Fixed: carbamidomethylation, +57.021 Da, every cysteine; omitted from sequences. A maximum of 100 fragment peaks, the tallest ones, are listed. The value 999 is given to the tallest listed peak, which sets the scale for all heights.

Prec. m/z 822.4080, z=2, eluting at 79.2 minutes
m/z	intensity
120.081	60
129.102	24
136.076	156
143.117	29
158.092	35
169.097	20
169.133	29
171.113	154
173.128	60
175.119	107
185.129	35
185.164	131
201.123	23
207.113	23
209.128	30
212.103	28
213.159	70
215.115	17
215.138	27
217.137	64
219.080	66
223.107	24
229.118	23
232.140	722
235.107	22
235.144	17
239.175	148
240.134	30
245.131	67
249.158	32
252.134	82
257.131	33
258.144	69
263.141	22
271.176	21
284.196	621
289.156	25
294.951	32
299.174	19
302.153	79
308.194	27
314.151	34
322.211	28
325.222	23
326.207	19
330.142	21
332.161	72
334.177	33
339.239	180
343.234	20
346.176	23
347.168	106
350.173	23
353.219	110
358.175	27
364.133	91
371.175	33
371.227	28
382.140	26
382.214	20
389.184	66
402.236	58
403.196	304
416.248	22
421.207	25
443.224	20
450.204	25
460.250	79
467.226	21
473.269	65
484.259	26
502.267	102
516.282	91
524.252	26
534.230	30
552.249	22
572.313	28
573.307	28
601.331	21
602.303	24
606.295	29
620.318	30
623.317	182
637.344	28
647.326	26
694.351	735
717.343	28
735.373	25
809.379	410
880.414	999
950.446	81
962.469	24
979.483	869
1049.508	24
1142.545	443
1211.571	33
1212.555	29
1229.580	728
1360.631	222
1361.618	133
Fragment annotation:
175.119 y1
232.140 y2
347.168 y3
460.250 y4
623.317 y5
694.351 y6
809.379 y7
880.414 y8
979.483 y9
1142.545 y10
1229.580 y11
1360.631 y12
171.113 b2
284.196 b3
502.267 b5
158.092 y1-NH3
215.115 y2-NH3
330.142 y3-NH3
443.224 y4-NH3
1211.571 y11-H2O
1212.555 y11-NH3
484.259 b5-H2O
647.326 b6-H2O
143.117 a2
201.123 internal-LD-CO
207.113 internal-AY-CO
217.137 internal-LM-CO
219.080 internal-MS
229.118 internal-LD
235.107 internal-AY
235.144 internal-YV-CO
245.131 internal-LM
263.141 internal-YV
302.153 internal-GLM
314.151 internal-LMS-H2O
332.161 internal-LMS
334.177 internal-YVA
350.173 internal-SYV
364.133 internal-MSY-H2O
382.140 internal-MSY
389.184 internal-GLMS
421.207 internal-SYVA
136.076 imm. Y
1361.618 y12 M+1
First choice: LGLMSYVADAYLDGR
ID confidence: secure
Could also be: none
Modified residues: none
Elemental formula: C73H114N18O23S
Calculated mass: 1642.8025 Da
Mass error: -0.6 ppm
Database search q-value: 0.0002
Precursor neutral mass: 1642.801 Da

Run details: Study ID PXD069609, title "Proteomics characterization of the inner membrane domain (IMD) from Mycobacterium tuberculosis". organism=Mycobacterium tuberculosis TBR27. Conditions of this sample: material: inner membrane domain fraction; medium: Middlebrook 7H9 with OADC. Cleaved with trypsin. Spectra were acquired on Q Exactive.